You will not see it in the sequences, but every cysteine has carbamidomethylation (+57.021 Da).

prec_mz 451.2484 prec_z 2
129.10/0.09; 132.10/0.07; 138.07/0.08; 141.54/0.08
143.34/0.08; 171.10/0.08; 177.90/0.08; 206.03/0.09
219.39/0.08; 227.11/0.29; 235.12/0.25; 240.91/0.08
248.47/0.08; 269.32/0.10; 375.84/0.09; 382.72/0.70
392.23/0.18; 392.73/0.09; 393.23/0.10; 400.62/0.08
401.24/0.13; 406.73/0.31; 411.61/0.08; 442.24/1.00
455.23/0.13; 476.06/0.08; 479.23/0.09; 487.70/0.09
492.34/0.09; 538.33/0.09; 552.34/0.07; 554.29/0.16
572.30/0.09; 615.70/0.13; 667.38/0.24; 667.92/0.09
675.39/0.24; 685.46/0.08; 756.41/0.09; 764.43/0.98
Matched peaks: y2 (227.11), y3 (455.23), y4 (554.29), y5 (667.38), y6 (764.43), y6(2+) (382.72), b2 (235.12), b5 (675.39), b6(2+) (406.73), parent-H2O(2+) (442.24), int PLVK[Succinyl] (538.33)
Potential peptides:
1) HPLVK[Succinyl]HA	90%
PTMs: succinylation on K5 | Formula: C41H64N12O11 | Monoisotopic mass: 900.4818 Da | Matched intensity: 63% | From protein: Alpha-ketoglutarate dehydrogenase subunit 4, mitochondrial (YMR31, P19955) | Residues: 24-30 | Measured neutral mass: 900.482 Da

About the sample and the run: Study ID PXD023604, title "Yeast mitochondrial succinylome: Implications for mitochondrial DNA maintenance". In terms of species, the sample is from Saccharomyces cerevisiae. Mitoplast proteins acetone-precipitated, reduced, alkylated, trypsin-digested, oxidised with H2O2, C18 SPE; 5% kept for protein background, 95% enriched with anti-succinyllysine antibody resin; LC-MS/MS on LTQ Orbitrap Elite. Sample details: material: mitochondria (mitoplasts); genotype: wild type; extract: anti-succinyllysine enrichment. Proteins were proteolysed with trypsin. The spectra come from LTQ Orbitrap Elite, and fragmentation was by HCD.